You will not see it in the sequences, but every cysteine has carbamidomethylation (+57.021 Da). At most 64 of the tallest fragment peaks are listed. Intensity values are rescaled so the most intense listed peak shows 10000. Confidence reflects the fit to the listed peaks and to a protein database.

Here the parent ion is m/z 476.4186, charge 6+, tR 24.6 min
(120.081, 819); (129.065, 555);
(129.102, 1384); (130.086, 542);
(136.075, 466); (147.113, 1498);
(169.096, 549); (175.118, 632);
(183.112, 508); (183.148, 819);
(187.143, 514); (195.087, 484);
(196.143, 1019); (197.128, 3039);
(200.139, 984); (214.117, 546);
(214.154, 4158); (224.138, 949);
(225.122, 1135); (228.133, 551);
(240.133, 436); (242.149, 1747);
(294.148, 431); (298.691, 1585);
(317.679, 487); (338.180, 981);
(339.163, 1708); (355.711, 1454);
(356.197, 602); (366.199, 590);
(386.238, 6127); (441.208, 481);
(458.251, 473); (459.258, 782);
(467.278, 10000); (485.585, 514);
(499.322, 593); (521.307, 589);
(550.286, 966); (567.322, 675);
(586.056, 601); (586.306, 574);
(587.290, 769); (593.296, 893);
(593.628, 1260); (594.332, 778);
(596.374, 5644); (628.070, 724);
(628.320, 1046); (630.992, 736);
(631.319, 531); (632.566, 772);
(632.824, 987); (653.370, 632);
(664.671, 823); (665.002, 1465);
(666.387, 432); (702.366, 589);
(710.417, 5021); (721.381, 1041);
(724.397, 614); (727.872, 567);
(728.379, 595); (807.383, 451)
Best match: VNLEGHVLTIEGHHEVKTEHGFSKR [fairly high, 90%]
Theoretical neutral mass: 2852.4682 Da | Precursor mass error: -0.1 ppm
Peak annotations: 120.08: immonium F, 175.12: y1+, 214.12: b2+, 366.20: y6++, 485.59: y12+++, 550.29: y14+++, 586.31: y10-NH3++, 593.30: y15+++, 593.63: y15+++ isotope, 594.33: y5+, 630.99: y16+++, 664.67: y17+++, 665.00: y17+++ isotope, 702.37: y18+++, 727.87: y12++, 728.38: y12++ isotope

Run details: organism=Caenorhabditis elegans. The sample: material: embryos; treatment: heat stress (26 °C); extract: GFP-Trap immunoprecipitation. Digestion of the proteins employed trypsin. The fragmentation method was HCD, and the measurements were made on Orbitrap Exploris 480.